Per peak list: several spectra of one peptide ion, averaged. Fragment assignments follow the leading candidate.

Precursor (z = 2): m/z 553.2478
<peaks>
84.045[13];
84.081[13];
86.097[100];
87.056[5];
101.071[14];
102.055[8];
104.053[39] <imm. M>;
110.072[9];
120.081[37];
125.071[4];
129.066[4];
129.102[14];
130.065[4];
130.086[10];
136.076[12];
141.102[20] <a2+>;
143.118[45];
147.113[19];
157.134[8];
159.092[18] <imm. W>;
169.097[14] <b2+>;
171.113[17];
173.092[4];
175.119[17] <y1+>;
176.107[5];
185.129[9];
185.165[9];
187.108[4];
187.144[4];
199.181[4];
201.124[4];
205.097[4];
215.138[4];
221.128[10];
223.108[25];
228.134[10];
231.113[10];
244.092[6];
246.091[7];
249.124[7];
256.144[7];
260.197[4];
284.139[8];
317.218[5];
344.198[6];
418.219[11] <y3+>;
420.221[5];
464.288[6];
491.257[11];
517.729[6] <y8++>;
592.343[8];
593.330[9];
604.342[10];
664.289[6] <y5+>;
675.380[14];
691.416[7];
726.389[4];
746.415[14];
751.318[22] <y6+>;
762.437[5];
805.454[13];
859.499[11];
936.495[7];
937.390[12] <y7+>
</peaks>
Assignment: APWSMDGWR [0.99]
Formula: C50H68N14O13S; Calculated monoisotopic mass: 1104.4811 Da; Backbone bonds with an ion: 6 of 8

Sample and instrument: This one is from Escherichia coli. Tandem mass spectra were obtained by HCD.